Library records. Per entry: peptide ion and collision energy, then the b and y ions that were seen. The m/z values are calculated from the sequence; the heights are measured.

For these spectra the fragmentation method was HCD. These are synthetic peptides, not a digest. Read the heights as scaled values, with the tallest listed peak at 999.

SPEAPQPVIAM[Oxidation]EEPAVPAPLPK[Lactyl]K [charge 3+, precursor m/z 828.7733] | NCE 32
147.113 156 y1
185.092 66 b2
314.135 80 b3
327.713 77 y5++
347.229 79 y2
363.231 21 y6++
385.172 271 b4
411.758 68 y7++
444.282 918 y3
461.292 6 y8++
482.225 29 b5
545.337 83 y10++
557.366 10 y4
610.283 245 b6
654.419 381 y5
674.380 5 y12++
707.336 27 b7
725.456 81 y6
806.404 160 b8
822.508 999 y7
919.488 243 b9
921.577 127 y8
990.525 164 b10
992.614 29 y9
1089.667 492 y10
1137.561 60 b11
1150.614 7 y21++
1218.709 36 y11
1266.604 26 b12
1395.646 99 b13
1563.736 3 b15

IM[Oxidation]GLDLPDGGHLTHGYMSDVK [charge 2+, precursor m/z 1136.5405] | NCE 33
147.113 189 y1
246.181 389 y2
261.127 387 b2
318.148 657 b3
361.208 98 y3
431.232 130 b4
448.240 269 y4
546.259 526 b5
579.281 174 y5
618.308 769 b12++
659.343 107 b6
701.333 60 y13++
742.344 108 y6
799.365 428 y7
807.372 339 y15++
863.914 188 y16++
936.424 401 y8
1006.481 77 y19++
1013.953 66 b19++
1037.472 426 y9
1150.556 205 y10
1287.615 132 y11
1344.636 102 y12
1401.658 427 y13
1516.685 75 y14
1613.738 999 y15
1726.822 175 y16
1824.841 50 b17
1841.849 76 y17

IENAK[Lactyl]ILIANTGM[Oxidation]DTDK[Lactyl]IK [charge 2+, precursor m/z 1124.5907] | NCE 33
147.113 336 y1
243.134 289 b2
260.197 324 y2
357.177 358 b3
428.214 526 b4
460.313 377 y3
628.330 999 b5
676.388 296 y5
741.414 422 b6
854.498 275 b7
1210.562 380 y10
1281.599 727 y11
1394.683 553 y12
1507.767 548 y13
1620.851 387 y14

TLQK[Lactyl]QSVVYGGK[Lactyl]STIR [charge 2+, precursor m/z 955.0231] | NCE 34
175.119 203 y1
215.139 183 b2
288.203 33 y2
343.198 161 b3
389.251 56 y3
476.283 118 y4
543.314 222 b4
671.372 55 b5
676.399 36 y5
733.420 127 y6
758.404 36 b6
790.442 602 y7
953.505 999 y8
1052.573 930 y9
1151.642 457 y10
1238.674 955 y11
1366.733 581 y12
1566.849 339 y13
1694.907 47 y14

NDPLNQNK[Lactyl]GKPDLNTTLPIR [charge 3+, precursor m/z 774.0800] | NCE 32
175.119 999 y1
230.077 259 b2
288.203 108 y2
327.130 152 b3
350.721 14 y6++
385.256 137 y3
440.214 36 b4
498.340 54 y4
554.257 34 b5
570.325 130 y10++
591.299 13 b10++
599.388 105 y5
662.883 75 y12++
682.315 30 b6
700.435 56 y6
762.941 51 y13++
814.478 132 y7
819.962 145 y14++
883.992 35 y15++
927.562 111 y8
941.013 136 y16++
996.474 21 b8
997.555 153 y17++
1042.589 21 y9
1046.081 330 y18++
1103.595 10 y19++
1139.642 409 y10
1181.591 5 b10
1267.737 3 y11
1324.758 31 y12

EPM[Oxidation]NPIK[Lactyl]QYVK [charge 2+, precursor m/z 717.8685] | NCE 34
147.113 652 y1
227.103 35 b2
246.181 166 y2
409.245 144 y3
474.282 102 y7++
537.303 171 y4
653.347 51 y10++
737.419 420 y5
850.503 122 y6
947.556 999 y7
1061.599 294 y8
1208.634 56 y9

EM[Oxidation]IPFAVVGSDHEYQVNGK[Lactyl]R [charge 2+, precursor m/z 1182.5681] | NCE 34
175.119 459 y1
277.085 441 b2
390.169 162 b3
773.426 110 y6
865.926 163 y15++
936.490 195 y7
987.987 340 y17++
1065.532 152 y8
1202.591 458 y9
1404.650 125 y11
1461.672 999 y12
1560.740 584 y13
1659.808 237 y14
1730.846 123 y15
1974.967 264 y17

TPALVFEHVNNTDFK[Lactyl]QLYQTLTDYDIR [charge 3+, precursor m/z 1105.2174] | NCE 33
175.119 250 y1
199.108 103 b2
270.145 216 b3
288.203 999 y2
383.229 171 b4
403.230 62 y3
448.230 10 y7++
448.237 10 b8++
482.297 94 b5
554.793 14 b10++
566.293 300 y4
629.366 15 b6
681.320 115 y5
719.852 80 b13++
758.408 51 b7
782.368 262 y6
793.386 12 b14++
895.452 309 y7
895.467 309 b8
994.536 148 b9
996.500 391 y8
1014.015 14 b17++
1124.558 300 y9
1222.621 51 b11
1278.622 11 y20++
1287.622 525 y10
1323.669 28 b12
1400.706 200 y11
1416.677 12 y22++
1438.696 133 b13
1513.724 23 b25++
1528.764 100 y12
1585.765 144 b14
1728.880 28 y13
1785.881 39 b15
1913.939 18 b16

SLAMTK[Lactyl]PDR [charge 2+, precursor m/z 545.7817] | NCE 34
175.119 373 y1
201.123 600 b2
272.160 368 b3
344.685 57 y5++
387.199 371 y3
410.205 58 y6++
504.249 21 b5
587.315 221 y4
688.362 662 y5
819.403 465 y6
890.440 999 y7